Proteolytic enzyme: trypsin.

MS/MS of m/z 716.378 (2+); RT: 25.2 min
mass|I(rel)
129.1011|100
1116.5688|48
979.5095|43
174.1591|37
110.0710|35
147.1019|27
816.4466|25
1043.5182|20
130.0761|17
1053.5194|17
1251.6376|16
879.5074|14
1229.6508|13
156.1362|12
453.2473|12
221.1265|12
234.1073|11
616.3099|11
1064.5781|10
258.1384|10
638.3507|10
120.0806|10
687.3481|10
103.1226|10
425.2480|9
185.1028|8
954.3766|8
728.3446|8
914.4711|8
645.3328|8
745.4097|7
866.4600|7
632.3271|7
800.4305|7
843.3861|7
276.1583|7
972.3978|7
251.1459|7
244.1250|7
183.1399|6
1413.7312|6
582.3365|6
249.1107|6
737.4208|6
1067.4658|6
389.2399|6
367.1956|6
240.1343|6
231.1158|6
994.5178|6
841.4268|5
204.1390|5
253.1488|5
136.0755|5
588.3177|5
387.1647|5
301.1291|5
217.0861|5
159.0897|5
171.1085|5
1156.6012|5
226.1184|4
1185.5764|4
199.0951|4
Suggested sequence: TTLHYALNELEK
Confidence: 0.99
Next best: nothing close
Modified residues: none
Explained intensity: 49%
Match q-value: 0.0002
Measured neutral mass: 1430.741 Da
Order not fixed by the main ion series: E11-K12
Fragment ions: {"imm. H": 110.0710, "y(1)-H2O": 129.1011, "imm. Y": 136.0755, "y(2)": 276.1583, "y(3)": 389.2399, "a(4)": 425.2480, "b(4)": 453.2473, "a(5)": 588.3177, "b(5)": 616.3099, "y(5)": 632.3271, "b(6)": 687.3481, "y(6)": 745.4097, "b(7)": 800.4305, "y(7)": 816.4466, "b(8)": 914.4711, "y(8)": 979.5095, "b(9)": 1043.5182, "y(9)": 1116.5688, "b(10)": 1156.6012, "y(10)": 1229.6508}